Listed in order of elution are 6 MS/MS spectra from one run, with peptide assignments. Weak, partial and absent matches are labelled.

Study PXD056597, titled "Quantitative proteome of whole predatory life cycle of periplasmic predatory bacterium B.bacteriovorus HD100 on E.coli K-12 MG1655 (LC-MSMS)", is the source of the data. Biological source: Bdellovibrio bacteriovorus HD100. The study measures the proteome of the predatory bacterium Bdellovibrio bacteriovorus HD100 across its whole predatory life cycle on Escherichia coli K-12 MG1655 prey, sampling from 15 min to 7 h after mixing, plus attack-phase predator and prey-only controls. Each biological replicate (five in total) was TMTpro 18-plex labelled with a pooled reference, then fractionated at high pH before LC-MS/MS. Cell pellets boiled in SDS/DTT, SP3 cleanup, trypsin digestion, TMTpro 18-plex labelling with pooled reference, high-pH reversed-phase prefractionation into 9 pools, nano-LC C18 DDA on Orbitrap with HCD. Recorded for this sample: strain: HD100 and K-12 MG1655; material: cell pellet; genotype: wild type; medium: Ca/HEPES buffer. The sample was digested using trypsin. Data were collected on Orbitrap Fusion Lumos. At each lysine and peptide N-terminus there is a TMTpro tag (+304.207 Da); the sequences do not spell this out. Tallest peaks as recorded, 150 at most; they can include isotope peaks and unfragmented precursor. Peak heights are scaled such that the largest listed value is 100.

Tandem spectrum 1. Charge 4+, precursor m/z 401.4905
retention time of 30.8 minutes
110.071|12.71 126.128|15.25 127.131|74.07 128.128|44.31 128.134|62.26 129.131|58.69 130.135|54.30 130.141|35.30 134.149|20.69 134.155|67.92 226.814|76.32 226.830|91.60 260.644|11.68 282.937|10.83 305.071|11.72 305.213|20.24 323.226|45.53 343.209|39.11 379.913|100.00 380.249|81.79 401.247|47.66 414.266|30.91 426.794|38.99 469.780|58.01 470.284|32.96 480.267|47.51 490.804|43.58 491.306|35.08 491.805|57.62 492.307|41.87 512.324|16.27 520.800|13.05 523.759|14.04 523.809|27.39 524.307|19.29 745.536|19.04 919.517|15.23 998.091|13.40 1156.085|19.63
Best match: no confident match

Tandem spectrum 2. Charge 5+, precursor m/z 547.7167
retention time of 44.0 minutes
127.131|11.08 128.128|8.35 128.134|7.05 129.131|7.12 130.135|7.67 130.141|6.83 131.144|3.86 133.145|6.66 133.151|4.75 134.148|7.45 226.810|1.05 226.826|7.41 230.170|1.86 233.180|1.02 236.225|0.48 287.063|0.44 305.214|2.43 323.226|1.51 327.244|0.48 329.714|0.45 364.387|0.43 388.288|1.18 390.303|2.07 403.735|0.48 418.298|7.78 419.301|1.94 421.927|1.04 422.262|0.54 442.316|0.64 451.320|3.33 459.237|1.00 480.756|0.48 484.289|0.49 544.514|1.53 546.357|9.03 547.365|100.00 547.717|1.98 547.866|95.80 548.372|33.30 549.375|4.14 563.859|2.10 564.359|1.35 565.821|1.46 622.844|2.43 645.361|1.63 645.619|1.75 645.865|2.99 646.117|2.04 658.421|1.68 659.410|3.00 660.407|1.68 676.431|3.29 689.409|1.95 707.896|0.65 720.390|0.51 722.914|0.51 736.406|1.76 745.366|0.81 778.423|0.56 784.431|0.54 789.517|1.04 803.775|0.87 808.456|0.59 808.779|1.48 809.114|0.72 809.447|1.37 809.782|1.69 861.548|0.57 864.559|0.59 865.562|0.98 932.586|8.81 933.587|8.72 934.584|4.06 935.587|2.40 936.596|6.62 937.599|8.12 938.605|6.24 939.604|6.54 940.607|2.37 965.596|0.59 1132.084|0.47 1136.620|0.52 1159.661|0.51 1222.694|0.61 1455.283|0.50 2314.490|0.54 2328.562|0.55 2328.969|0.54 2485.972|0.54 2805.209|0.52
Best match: unidentified

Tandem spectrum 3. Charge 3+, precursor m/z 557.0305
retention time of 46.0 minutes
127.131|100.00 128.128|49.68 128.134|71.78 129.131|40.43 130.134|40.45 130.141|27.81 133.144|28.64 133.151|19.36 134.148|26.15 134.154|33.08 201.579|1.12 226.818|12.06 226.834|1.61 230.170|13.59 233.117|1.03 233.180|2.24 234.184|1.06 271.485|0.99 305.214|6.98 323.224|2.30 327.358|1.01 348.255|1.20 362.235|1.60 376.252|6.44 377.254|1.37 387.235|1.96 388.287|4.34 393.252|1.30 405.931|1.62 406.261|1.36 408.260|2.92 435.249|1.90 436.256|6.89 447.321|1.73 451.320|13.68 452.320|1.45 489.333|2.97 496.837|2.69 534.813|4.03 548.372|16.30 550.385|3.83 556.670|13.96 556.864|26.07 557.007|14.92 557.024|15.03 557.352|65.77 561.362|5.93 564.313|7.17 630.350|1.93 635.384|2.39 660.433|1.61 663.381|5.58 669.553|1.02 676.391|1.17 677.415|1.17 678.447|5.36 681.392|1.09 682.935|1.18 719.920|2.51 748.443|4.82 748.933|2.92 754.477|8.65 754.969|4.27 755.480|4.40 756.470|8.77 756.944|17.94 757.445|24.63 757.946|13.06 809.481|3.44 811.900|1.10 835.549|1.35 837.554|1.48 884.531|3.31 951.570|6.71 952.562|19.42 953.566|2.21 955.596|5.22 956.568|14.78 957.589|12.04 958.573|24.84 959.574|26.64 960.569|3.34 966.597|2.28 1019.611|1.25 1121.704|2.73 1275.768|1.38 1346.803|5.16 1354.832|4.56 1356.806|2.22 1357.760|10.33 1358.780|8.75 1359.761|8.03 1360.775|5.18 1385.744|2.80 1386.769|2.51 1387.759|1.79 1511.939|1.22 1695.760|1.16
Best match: AIKAEPK
Chance of being right: 0.90
Formula: C58[13C]21H136N12[15N]6O19
Marked peaks:
127.13  reporter ion
128.13  reporter ion
128.13  reporter ion
129.13  reporter ion
130.13  reporter ion
130.14  reporter ion
133.14  reporter ion
133.15  reporter ion
134.15  reporter ion
134.15  reporter ion
305.21  intact tag
348.26  a1
376.25  b1
377.25  b1 isotope
451.32  y1
452.32  y1 isotope
489.33  b2
496.84  b4^2
548.37  y2
561.36  b5^2
677.42  y3
748.44  y4
1121.70  b5

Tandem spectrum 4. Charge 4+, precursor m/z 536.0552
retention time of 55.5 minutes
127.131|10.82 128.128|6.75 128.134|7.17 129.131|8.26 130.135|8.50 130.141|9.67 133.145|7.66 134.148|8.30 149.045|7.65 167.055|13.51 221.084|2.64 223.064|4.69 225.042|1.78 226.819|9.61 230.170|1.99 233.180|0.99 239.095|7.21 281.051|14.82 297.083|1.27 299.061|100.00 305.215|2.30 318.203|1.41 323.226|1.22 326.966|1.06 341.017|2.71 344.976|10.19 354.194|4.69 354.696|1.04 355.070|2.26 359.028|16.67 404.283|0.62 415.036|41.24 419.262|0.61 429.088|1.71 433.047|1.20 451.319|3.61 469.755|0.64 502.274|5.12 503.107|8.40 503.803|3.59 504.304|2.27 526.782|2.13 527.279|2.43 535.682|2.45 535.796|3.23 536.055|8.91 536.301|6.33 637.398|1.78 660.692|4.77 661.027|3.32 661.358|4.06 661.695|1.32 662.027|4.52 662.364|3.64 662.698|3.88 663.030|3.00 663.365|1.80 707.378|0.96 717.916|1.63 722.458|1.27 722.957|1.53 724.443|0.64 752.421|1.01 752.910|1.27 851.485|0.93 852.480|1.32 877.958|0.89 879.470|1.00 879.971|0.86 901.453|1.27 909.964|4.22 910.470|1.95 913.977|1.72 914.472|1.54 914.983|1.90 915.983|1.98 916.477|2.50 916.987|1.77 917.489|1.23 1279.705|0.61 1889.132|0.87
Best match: RMDSYKDWK
Chance of being right: 0.60
Alternatives: something else (0.40)
Marked peaks:
127.13  reporter ion
128.13  reporter ion
128.13  reporter ion
129.13  reporter ion
130.14  reporter ion
130.14  reporter ion
133.15  reporter ion
134.15  reporter ion
305.22  intact tag
354.19  b3^2
354.70  b3^2 isotope
451.32  y1
502.27  b7^3
536.06  precursor^4
536.30  precursor^4 isotope
637.40  y2
707.38  b3
717.92  y6^2
752.42  y3
752.91  b7^2

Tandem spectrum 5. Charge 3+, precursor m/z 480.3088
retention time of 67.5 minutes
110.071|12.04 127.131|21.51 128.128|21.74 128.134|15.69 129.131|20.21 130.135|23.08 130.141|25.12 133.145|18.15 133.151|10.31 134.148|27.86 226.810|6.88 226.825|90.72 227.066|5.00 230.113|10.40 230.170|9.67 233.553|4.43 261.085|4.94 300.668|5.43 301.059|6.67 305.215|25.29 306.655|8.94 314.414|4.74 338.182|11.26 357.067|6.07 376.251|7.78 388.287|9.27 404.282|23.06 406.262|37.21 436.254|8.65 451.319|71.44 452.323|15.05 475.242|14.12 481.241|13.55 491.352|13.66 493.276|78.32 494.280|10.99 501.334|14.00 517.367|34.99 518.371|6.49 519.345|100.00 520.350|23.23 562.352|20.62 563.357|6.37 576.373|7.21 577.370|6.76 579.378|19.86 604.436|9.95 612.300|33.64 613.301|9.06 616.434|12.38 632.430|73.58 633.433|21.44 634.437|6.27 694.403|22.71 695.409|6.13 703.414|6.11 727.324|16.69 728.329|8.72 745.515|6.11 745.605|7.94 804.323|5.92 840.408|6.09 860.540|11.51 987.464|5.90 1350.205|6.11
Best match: TLLLDQK
Chance of being right: 0.90
Formula: C53[13C]14H117N11[15N]4O18
Marked peaks:
127.13  reporter ion
128.13  reporter ion
128.13  reporter ion
129.13  reporter ion
130.14  reporter ion
130.14  reporter ion
133.15  reporter ion
133.15  reporter ion
134.15  reporter ion
305.22  intact tag
406.26  b1
451.32  y1
452.32  y1 isotope
491.35  a2
501.33  b2-18
519.35  b2
520.35  b2 isotope
562.35  y2-17
563.36  y2-17 isotope
579.38  y2
604.44  a3
632.43  b3
633.43  b3 isotope
634.44  b3 2nd isotope
694.40  y3
695.41  y3 isotope
745.52  b4
860.54  b5
Probable co-eluting peptide: MGPITQFIDHHYR (4+, m/z 480.50): y2 338.18, y3 475.24, b2 493.28, y4 612.30, b4 703.41, y5 727.32, y6 840.41

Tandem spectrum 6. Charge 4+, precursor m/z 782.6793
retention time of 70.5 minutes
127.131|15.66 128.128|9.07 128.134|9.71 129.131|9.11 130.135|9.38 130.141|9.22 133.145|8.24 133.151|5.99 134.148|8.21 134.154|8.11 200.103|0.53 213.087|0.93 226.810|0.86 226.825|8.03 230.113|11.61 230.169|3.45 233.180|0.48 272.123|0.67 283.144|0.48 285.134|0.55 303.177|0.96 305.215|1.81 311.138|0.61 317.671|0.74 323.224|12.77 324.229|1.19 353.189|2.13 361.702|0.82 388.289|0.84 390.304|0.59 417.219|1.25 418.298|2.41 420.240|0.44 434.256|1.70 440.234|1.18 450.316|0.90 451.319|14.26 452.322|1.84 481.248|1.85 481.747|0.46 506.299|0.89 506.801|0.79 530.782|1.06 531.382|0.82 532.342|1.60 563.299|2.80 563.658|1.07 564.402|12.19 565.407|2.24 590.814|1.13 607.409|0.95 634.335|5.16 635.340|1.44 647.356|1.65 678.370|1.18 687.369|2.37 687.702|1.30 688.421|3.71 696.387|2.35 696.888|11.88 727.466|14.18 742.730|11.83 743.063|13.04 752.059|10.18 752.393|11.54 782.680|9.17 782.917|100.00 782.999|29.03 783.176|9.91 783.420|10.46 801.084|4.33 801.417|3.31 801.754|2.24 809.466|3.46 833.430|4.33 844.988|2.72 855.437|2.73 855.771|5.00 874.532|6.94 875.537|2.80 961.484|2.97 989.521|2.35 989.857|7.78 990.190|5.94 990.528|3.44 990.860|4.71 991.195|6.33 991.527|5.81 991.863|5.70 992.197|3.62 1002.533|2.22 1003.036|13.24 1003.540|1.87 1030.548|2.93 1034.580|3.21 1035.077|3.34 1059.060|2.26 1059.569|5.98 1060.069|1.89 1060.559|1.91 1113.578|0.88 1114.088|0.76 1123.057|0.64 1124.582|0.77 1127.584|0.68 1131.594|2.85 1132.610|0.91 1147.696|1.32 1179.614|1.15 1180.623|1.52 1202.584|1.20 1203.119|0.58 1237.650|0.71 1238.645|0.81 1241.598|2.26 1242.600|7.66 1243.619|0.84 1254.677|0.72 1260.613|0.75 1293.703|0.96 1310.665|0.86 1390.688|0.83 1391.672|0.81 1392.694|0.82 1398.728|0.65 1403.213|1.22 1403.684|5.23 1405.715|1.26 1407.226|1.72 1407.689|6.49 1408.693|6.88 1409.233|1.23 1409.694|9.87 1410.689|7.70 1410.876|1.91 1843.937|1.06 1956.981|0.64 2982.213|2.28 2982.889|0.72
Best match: unknown